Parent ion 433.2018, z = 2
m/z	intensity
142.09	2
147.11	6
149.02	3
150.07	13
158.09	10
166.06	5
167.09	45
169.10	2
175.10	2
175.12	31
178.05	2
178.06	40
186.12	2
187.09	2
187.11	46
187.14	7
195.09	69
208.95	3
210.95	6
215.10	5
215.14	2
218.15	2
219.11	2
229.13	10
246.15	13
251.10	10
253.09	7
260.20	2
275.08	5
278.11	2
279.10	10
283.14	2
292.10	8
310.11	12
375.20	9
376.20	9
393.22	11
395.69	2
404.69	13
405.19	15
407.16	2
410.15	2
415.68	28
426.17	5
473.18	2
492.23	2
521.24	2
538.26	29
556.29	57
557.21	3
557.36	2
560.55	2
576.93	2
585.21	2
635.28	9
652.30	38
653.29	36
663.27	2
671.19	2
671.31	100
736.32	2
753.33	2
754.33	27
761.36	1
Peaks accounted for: y1 +R (175.12); y2 +A (246.15); y3 +F (393.22); y4 +Y (556.29); y5 +D (671.31); y6++ +H (404.69); b2 +GH (195.09); b3 +D (310.11); b4 +Y (473.18); y1-NH3 (158.09); y2-NH3 (229.13); y3-NH3 (376.20); y6-H2O++ (395.69); b3-H2O (292.10); a2 (167.09); internal-FA (219.11); internal-DY-CO (251.10); internal-HD (253.09); internal-DY (279.10); internal-DYF (426.17)
Sequence: GHDYFAR [99%]
Mods: none
Molecular formula: C39H52N12O11
Calculated monoisotopic mass: 864.3879 Da
Precursor mass error: +1.4 ppm
Bonds covered: 6 of 6
Taxon: Bdellovibrio bacteriovorus
Residues whose order the peaks leave open: none

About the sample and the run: Recorded for this sample: organism: Bdellovibrio bacteriovorus; material: cells; extract: whole cell extract; method: Q Exactive, HCD, 120 min gradient. Proteins were proteolysed with trypsin. MS2 fragmentation method: HCD.